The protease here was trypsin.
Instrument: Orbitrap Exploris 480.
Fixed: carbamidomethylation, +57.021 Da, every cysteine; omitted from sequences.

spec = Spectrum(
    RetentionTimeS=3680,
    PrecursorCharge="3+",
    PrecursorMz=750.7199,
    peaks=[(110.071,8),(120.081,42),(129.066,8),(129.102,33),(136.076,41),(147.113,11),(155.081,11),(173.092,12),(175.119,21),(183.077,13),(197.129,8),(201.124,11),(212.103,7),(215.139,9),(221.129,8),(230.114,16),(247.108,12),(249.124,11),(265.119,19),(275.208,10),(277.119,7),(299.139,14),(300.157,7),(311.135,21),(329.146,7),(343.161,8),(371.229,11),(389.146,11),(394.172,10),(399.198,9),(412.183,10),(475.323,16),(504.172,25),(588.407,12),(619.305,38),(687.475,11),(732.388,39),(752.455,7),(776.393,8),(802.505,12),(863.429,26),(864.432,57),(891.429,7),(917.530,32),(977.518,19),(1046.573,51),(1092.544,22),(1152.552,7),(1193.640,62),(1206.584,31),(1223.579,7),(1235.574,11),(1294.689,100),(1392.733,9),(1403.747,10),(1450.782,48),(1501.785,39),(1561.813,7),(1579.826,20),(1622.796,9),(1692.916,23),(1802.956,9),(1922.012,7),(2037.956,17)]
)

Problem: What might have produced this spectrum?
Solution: EAQTQLEGVTFEDDVLTVKK [very strong]

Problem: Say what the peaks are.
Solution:
  120.081 F immonium
  129.102 y1-H2O
  147.113 y1
  173.092 a2
  183.077 b2-H2O
  197.129 LT-H2O internal
  201.124 VT internal
  212.103 QT-H2O internal
  215.139 LT internal
  221.129 TF-CO internal
  230.114 QT internal
  249.124 TF internal
  275.208 y2
  277.119 FE internal
  300.157 LEG internal
  311.135 b3-H2O
  329.146 b3
  412.183 b4-H2O
  475.323 y4
  588.407 y5
  687.475 y6
  802.505 y7
  917.530 y8
  1046.573 y9
  1193.640 y10
  1294.689 y11
  1450.782 y13
  1561.813 y14-H2O
  1579.826 y14
  1692.916 y15
  1802.956 y16-H2O
  1922.012 y17